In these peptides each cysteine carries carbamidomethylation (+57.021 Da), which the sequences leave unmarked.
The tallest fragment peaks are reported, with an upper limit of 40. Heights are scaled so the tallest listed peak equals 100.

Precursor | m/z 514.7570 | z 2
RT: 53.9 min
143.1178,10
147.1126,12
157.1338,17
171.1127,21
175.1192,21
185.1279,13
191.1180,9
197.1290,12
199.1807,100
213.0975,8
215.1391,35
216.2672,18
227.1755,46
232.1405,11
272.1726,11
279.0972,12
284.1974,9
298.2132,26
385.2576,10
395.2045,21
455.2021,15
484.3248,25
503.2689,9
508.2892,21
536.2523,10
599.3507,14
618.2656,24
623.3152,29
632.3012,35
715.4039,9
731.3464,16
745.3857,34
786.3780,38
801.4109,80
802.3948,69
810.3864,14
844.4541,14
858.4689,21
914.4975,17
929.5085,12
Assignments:
y1	175.1192
a2	215.1391
y2	232.1405
y3	395.2045
y4	508.2892
y5	623.3152
y6	786.3780
Call: EIYDLYGR [0.99]
Mods: none | Formula: C47H69N11O15 | Calculated mass: 1027.4975 Da | Mass error: +1.9 ppm | Share of listed intensity explained: 19% | Bonds covered: 6 of 7 | Protein match: DnaJ heat shock protein family (Hsp40) member B2 (DNAJB2, F6RC82) | Protein positions: 63-70 | Neutral mass: 1027.499 Da
Probably co-isolated: ILSDDVPIR (2+, m/z 514.29): b2 227.1755, y3 385.2576, y4 484.3248, y5 599.3507, y7 801.4109, y8 914.4975

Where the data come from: The sample was obtained from Bos taurus. Holstein bull calves were fed a high or moderate plane of nutrition for the first 12 weeks of life. Testes parenchyma proteomes were compared to see how early life nutrition affects testicular development. Sample details: material: testes parenchyma. Proteins were digested with trypsin. Fragmentation: HCD; instrument: Q Exactive.